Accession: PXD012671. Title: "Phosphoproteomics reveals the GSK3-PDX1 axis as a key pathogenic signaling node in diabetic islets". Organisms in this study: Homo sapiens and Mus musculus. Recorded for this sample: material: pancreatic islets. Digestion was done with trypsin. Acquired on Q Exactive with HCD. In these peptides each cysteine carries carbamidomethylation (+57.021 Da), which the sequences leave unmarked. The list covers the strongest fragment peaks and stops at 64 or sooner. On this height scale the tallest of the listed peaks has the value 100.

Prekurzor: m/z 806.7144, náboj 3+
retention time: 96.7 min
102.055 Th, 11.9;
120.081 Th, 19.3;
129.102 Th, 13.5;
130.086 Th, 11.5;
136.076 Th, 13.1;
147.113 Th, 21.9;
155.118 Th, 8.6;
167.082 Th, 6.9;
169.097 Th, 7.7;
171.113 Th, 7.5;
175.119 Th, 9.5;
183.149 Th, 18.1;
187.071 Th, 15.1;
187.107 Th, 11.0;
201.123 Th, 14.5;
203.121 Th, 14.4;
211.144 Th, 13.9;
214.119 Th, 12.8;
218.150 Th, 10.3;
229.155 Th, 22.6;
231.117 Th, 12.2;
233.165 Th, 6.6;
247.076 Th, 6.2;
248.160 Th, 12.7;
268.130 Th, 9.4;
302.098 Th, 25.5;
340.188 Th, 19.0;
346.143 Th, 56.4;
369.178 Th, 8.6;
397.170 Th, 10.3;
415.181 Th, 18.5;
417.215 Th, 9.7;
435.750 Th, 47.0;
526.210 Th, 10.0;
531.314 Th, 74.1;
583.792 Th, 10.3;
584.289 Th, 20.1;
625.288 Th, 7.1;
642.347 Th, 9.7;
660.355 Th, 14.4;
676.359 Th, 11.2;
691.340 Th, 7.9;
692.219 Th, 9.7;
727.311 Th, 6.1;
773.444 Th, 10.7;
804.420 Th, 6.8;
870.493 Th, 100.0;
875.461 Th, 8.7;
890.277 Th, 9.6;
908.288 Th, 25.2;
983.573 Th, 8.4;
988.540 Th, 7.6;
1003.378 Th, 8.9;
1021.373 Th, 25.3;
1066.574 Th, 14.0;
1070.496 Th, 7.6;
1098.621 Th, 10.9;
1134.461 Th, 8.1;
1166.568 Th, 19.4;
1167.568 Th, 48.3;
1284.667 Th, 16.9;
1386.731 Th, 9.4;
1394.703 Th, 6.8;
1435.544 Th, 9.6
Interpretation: M(+15.99)GDEGGESELLGEDLPLEPSVTK - confident, 99%
Mods: oxidation on M1 | Chemical formula: C101H164N24O42S | Calculated monoisotopic mass: 2417.1156 Da | Mass error: +2.4 ppm | Matched intensity: 56% | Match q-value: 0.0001
Peak annotations:
y(8)	870.493
y(5)	531.314
y(8)(2+)	435.750
internal GDE	302.098
b(10)	1021.373
b(9)	908.288
y(1)	147.113
internal PLE	340.188
internal LGED	415.181
internal LP-28	183.149
y(12)	1284.667
internal EG	187.071
internal VT	201.123
y(6)	660.355
internal LP	211.144
y(1)-18	129.102
y(2)	248.160
immonium E	102.055
y(1)-17	130.086
internal SV	187.107
y(7)	773.444
b(7)	692.219
y(6)-18	642.347
b(9)-18	890.277
b(14)	1435.544
y(9)	983.573
b(11)	1134.461
internal SV-18	169.097
internal LG	171.113